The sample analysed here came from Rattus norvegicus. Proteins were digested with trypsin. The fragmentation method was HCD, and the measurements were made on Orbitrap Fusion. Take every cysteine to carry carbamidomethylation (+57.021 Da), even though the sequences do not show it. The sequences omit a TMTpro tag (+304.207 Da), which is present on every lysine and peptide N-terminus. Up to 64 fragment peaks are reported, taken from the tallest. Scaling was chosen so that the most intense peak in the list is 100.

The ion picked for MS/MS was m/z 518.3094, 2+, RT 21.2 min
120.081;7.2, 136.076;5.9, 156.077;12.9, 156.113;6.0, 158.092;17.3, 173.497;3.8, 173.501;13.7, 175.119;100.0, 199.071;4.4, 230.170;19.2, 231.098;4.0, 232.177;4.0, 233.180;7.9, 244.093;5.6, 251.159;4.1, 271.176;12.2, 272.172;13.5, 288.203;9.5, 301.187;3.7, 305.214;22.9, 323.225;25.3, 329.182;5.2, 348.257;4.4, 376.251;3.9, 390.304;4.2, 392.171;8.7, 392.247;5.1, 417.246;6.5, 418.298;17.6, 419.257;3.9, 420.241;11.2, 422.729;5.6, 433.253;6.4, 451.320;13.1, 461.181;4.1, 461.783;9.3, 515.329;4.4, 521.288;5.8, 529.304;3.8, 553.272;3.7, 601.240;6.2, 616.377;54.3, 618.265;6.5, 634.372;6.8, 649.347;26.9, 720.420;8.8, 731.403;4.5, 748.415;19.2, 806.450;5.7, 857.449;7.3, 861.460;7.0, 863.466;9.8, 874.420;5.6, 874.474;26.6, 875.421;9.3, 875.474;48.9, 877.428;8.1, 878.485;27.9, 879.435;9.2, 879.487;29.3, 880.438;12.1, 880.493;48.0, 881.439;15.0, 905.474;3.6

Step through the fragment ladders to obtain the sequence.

From precursor m/z 518.3094 and charge 2+, the neutral mass comes to 1034.604 Da.

y series, read from the C-terminus, beginning at water plus a proton (19.018):
y1 175.119: +156.101 = R
y2 288.203: +113.084 = L/I
y ion 515.329: +227.126 = perhaps A + R, or L/I + N, or Q + V (order unknown)
y ion 616.377: +101.048 = T
Mass difference, last y ion to MH+: 419.23 = D with the terminal +304.21

With a proton (1.007) as the starting point, the b ladder from the N-terminus reads:
b1 420.241: +419.234 = D with the terminal +304.21
b2 521.288: +101.047 = T
b ion 649.347: +128.059 = perhaps Q, or A + G (order unknown)
b ion 748.415: +99.068 = V
Mass difference, last b ion to MH+ minus H2O: 269.19 = perhaps L/I + R (order unknown)

That gives DT<gap 128.059>VLR; these steps do not settle the rest. Leu and Ile weigh the same, so both are written L.

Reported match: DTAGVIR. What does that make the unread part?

The gap of 128.059 is AG, calculated 128.059.
Calculated mass 1034.604 Da; observed 1034.604 Da.

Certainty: 0.90
Fragment assignments:
| m/z | ion |
|---|---|
| 158.092 | y1-NH3 |
| 175.119 | y1 |
| 271.176 | y2-NH3 |
| 288.203 | y2 |
| 305.214 | intact tag |
| 329.182 | TAGV internal |
| 392.247 | a1 |
| 420.241 | b1 |
| 515.329 | y5 |
| 521.288 | b2 |
| 616.377 | y6 |
| 649.347 | b4 |
| 720.420 | a5 |
| 748.415 | b5 |